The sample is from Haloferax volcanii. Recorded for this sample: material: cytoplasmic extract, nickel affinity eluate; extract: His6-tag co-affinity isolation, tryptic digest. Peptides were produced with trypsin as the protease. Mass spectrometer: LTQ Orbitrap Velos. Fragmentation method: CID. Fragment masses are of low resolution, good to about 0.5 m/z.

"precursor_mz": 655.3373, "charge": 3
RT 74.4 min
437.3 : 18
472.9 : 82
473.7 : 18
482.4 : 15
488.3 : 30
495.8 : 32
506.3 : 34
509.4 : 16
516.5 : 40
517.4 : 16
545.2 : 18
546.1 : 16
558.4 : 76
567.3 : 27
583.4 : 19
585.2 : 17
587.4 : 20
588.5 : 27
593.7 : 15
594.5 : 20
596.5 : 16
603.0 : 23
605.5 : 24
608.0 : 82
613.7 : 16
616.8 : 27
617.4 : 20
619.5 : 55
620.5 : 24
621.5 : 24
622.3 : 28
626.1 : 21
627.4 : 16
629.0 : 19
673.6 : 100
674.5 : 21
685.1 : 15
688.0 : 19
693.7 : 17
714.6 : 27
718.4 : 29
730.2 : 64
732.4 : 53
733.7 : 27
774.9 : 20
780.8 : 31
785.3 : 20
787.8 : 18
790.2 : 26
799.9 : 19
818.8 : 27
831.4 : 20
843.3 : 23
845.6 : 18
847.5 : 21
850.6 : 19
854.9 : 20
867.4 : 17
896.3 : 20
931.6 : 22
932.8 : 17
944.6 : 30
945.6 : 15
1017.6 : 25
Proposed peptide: SVRHYEEMTVLLTETR [probable]
Modified residues: none; Formula: C84H138N24O28S; Precursor mass error: +3.4 ppm; Bond coverage: 6 of 15; Species: Haloferax volcanii; Order taken from the database: S1-M8, E14-R16
Annotation: 506.3 y4 | 516.5 b8^2 | 558.4 b9-H2O^2 | 567.3 b9^2 | 608.0 b10-H2O^2 | 616.8 b10^2 | 619.5 y5 | 620.5 y5 13C | 673.6 b11^2 | 730.2 b12^2 | 732.4 y6 | 780.8 b13^2 | 831.4 y7